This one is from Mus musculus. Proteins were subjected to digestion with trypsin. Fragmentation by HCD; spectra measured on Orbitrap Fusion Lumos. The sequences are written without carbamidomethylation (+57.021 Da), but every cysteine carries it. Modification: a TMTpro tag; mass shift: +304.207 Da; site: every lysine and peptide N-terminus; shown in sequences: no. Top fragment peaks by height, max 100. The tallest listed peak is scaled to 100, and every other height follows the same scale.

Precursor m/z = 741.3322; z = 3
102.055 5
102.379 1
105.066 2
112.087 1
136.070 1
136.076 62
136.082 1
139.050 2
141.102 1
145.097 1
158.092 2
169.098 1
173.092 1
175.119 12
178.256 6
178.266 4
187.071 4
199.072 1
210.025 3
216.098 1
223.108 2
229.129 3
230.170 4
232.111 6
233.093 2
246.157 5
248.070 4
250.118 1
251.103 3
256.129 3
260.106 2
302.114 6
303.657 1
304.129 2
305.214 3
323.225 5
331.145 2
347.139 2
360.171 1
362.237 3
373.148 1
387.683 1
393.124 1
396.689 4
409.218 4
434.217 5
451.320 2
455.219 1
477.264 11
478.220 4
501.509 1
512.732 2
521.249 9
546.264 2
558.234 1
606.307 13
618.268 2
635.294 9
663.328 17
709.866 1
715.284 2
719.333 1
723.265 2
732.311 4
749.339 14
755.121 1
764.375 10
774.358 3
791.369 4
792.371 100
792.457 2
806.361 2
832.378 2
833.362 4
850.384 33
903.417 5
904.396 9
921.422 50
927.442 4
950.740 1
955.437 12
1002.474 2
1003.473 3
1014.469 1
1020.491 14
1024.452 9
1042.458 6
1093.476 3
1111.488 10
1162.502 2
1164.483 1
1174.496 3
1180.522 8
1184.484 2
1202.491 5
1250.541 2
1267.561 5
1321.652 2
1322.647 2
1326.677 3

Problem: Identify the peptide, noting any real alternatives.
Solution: GDEGEYSCVATNNSGMAR [0.99]

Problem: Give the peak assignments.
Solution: 792.371 b5+ | 136.076 immonium Y | 921.422 y9+ | 850.384 y8+ | 663.328 b4+ | 1020.491 y10+ | 749.339 y7+ | 606.307 b3+ | 955.437 b6+ | 175.119 y1+ | 477.264 b2+ | 1111.488 parent++ | 764.375 a5+ | 904.396 y9-NH3+ | 635.294 y6+ | 1024.452 b7-H2O+ | 521.249 y5+ | 1180.522 y11+ | 1042.458 b7+ | 232.111 CV-CO internal | 1202.491 b8+ | 434.217 y4+ | 903.417 y9-H2O+ | 102.055 immonium E | 1267.561 y12+ | 246.157 y2+ | 187.071 EG internal | 927.442 a6+ | 248.070 SC internal | 833.362 y8-NH3+ | 732.311 y7-NH3+ | 305.214 cleaved tag | 251.103 YS internal | 1174.496 a8+ | 362.237 b1+ | 1003.473 y10-NH3+ | 774.358 b5-H2O+ | 229.129 y2-NH3+ | 618.268 y6-NH3+ | 260.106 CV internal | 347.139 SCV internal | 233.093 YS-H2O internal | 1184.484 b8-H2O+ | 158.092 y1-NH3+ | 223.108 YS-CO internal | 1002.474 y10-H2O+ | 1162.502 y11-H2O+ | 331.145 CVA internal | 832.378 y8-H2O+ | 1014.469 a7+ | 373.148 NNSG internal | 216.098 TN internal | 360.171 y3-NH3+ | 145.097 AT-CO internal | 173.092 AT internal | 112.087 immonium R-NH3

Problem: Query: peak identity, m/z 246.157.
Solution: The peak at m/z 246.157 is assigned to y2+, which represents the last 2 residues (AR), charge 1+.

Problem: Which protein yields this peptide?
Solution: Isoform 3 of Titin (Ttn, A2ASS6-3), residues 5483 to 5500; number of other genes with the same peptide: 1.

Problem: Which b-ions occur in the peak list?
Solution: b1, b2, b3, b4, b5, b6, b7 and b8.

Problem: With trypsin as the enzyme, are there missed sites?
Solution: It has none.